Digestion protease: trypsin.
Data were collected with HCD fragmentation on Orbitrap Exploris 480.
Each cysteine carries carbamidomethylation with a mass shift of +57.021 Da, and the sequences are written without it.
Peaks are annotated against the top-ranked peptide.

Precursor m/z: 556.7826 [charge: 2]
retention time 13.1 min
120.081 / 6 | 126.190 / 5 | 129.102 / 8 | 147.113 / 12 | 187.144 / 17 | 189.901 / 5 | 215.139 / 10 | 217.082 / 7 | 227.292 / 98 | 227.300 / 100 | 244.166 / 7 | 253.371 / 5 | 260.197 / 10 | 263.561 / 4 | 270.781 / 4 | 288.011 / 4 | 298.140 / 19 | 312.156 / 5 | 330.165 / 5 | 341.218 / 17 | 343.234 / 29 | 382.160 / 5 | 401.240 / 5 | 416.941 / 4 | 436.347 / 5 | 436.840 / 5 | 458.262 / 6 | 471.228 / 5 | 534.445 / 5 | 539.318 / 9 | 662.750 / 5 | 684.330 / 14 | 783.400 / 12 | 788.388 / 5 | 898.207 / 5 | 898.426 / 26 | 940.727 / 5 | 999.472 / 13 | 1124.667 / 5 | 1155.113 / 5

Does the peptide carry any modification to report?
No reportable modification.

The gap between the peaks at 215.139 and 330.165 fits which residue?
The residue matching the gap of 115.026 is aspartate (D), residue mass 115.027.

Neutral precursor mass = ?
1111.551 Da, obtained as 2 × (m/z − 1.00728).

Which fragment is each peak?
147.113 [y1] | 244.166 [y2] | 341.218 [y3] | 684.330 [y6] | 783.400 [y7] | 898.426 [y8] | 999.472 [y9] | 215.139 [b2] | 330.165 [b3] | 129.102 [y1-H2O] | 312.156 [b3-H2O] | 187.144 [a2]

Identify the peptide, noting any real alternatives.
LTDVNDNPPK (0.99)

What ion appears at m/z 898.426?
The ion observed at m/z 898.426 is y8. It represents the last 8 residues (DVNDNPPK), charge 1+.

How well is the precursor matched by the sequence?
The mass error is -0.3 ppm, as the calculated m/z is 556.7828.

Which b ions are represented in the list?
b2 and b3.